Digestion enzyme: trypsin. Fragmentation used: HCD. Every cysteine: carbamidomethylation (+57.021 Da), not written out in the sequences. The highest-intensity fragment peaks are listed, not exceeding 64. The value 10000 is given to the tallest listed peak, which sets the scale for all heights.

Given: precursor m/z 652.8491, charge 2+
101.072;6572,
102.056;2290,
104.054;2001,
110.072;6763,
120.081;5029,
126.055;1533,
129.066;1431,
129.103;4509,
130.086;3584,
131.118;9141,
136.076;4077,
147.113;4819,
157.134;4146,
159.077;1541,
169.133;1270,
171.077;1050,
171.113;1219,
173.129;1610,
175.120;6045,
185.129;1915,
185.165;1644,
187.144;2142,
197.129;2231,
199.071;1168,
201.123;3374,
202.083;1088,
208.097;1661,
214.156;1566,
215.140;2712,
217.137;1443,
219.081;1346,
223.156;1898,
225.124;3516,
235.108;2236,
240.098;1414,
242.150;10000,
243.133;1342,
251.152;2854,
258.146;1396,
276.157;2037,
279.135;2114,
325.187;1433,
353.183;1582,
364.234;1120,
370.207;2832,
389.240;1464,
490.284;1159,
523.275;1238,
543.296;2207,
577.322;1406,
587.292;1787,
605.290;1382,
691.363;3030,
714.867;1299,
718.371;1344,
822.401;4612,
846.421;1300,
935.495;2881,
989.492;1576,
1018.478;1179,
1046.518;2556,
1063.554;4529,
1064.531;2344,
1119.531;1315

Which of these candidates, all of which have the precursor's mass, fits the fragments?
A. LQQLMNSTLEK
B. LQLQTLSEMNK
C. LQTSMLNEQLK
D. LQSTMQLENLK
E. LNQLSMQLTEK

A, LQQLMNSTLEK. The number of matched b and y ions is 11 for A, 4 for B, 3 for C, 3 for D and 3 for E.

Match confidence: near certain, 99%
Peak annotations: {"y1": 147.113, "y2": 276.157, "y3": 389.240, "y4": 490.284, "y5": 577.322, "y6": 691.363, "y7": 822.401, "y8": 935.495, "y9": 1063.554, "b2": 242.150, "b3": 370.207, "y1-H2O": 129.103, "y1-NH3": 130.086, "y2-H2O": 258.146, "y9-NH3": 1046.518, "y9-H2O^2": 523.275, "y10-H2O^2": 587.292, "b2-NH3": 225.124, "b3-NH3": 353.183, "a2": 214.156, "imm(Q)": 101.072, "imm(E)": 102.056, "imm(M)": 104.054}